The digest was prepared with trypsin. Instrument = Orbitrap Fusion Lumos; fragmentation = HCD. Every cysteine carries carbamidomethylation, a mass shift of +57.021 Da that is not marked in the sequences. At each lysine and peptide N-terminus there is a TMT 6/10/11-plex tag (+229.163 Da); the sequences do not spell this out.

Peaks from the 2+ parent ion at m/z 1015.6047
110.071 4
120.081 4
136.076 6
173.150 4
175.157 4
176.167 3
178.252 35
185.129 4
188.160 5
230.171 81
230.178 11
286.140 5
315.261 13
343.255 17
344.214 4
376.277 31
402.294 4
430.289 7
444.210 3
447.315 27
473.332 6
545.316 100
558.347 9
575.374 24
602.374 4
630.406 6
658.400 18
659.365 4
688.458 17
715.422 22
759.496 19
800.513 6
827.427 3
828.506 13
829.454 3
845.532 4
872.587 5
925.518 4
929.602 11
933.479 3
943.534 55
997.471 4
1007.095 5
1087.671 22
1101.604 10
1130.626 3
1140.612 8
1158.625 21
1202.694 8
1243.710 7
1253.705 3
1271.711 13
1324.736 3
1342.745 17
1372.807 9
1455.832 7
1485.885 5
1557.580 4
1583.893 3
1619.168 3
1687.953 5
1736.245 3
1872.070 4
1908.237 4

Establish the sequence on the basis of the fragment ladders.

The precursor, m/z 1015.6047 with charge state 2+, has neutral mass 2029.195 Da.

Series: y; read from: C-terminus; start: water plus a proton (19.018):
y1 376.277: +357.259 = K(+229.16)
y2 447.315: +71.038 = A
y3 575.374: +128.059 = Q
y4 688.458: +113.084 = L/I
y5 759.496: +71.038 = A
y6 872.587: +113.091 = L/I
y7 929.602: +57.015 = G
y9 1087.671: +158.069 = a gap that could be A + S, or G + T
y10 1202.694: +115.023 = D
y12 1372.807: +170.113 = a gap that could be A + V, or G + L/I
y13 1485.885: +113.078 = L/I
y15 1687.953: +202.068 = a gap that could be A + M, or D + S
Whole peptide (MH+) minus the last y ion: 342.25 = L/I with the terminal +229.16

The b series goes from the N-terminus, and its starting value is a proton (1.007):
b1 343.255: +342.248 = L/I with the terminal +229.16
b2 430.289: +87.034 = S
b3 545.316: +115.027 = D
b4 658.400: +113.084 = L/I
b5 715.422: +57.022 = G
b6 828.506: +113.084 = L/I
b7 943.534: +115.028 = D
b9 1101.604: +158.070 = a gap that could be A + S, or G + T
b10 1158.625: +57.021 = G
b11 1271.711: +113.086 = L/I
b12 1342.745: +71.034 = A
b13 1455.832: +113.087 = L/I
b14 1583.893: +128.061 = Q
Gap from the last b ion to MH+ - H2O: 428.30 = a gap that could be A + K(+229.16)

So far the sequence reads LSDLGLD<gap 158.070>GLALQAK, with masses in place of the unread parts. Read L as L or I.

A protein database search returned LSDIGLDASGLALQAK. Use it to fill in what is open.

AS weighs 158.069, for the gap of 158.070.
Calculated mass 2029.183 Da; observed 2029.195 Da.

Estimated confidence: 0.99
Peaks accounted for:
185.13,internal-LA
230.17,tag ion
286.14,internal-DIG
315.26,a1
343.26,b1
376.28,y1
402.29,a2
430.29,b2
447.32,y2
545.32,b3
558.35,y3-17
575.37,y3
630.41,a4
658.40,b4
688.46,y4
715.42,b5
759.50,y5
800.51,a6
828.51,b6
872.59,y6
925.52,b7-18
929.60,y7
943.53,b7
1007.10,parent-17^2
1087.67,y9
1101.60,b9
1130.63,a10
1140.61,b10-18
1158.63,b10
1202.69,y10
1243.71,a11
1253.71,b11-18
1271.71,b11
1324.74,b12-18
1342.75,b12
1372.81,y12
1455.83,b13
1485.89,y13
1583.89,b14
1687.95,y15